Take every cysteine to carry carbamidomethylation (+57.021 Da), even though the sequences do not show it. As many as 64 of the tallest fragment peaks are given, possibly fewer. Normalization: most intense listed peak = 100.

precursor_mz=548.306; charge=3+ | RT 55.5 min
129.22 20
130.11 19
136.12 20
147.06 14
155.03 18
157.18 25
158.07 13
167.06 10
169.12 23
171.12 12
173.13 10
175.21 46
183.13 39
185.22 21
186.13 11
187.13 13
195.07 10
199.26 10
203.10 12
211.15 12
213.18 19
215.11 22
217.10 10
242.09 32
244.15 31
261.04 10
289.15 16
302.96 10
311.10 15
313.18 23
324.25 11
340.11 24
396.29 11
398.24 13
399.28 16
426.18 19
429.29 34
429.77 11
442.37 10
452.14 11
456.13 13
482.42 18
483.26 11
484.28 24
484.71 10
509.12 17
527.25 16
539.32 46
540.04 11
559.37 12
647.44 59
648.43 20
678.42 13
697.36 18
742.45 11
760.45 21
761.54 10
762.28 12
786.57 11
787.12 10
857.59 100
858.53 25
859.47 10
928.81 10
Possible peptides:
- PGSALTSTAPIGSSLKR: 99%
Mods: none
Elemental formula: C70H123N21O24
Theoretical neutral mass: 1641.9050 Da
Share of listed intensity explained: 39%
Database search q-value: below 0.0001
Source protein: 6-phosphofructo-2-kinase domain-containing protein (AB1Y20_020485, A0AB34JXP8)
Location: 2-18
Species: Prymnesium parvum
Precursor neutral mass: 1641.896 Da
Residues whose order the peaks leave open: P1-G2, T6-A9, G12-K16
Peak labels: y8 857.59, y6 647.44, y1 175.21, y8++ 429.29, b3 242.09, y8 iso1 858.53, b4 313.18, y7 760.45, y6 iso1 648.43, b5 426.18, b2 155.03, b6 or b12++ 527.25, y3-NH3 399.28, y3-H2O or a5 398.24, y7-H2O 742.45, y7 iso1 761.54, b10++ 442.37

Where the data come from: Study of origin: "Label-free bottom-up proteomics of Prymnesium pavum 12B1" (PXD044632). The sample was taken from Prymnesium parvum. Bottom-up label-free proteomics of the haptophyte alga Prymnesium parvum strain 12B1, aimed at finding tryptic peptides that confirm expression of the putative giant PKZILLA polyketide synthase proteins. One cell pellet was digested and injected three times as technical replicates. Experimental condition: strain: 12B1; material: lyophilized cell pellet; extract: tryptic peptides (urea/SDS lysate). Proteins were proteolysed with trypsin. Precursors were fragmented using HCD; instrument: Orbitrap Fusion. Fragment tolerance: 0.5 m/z.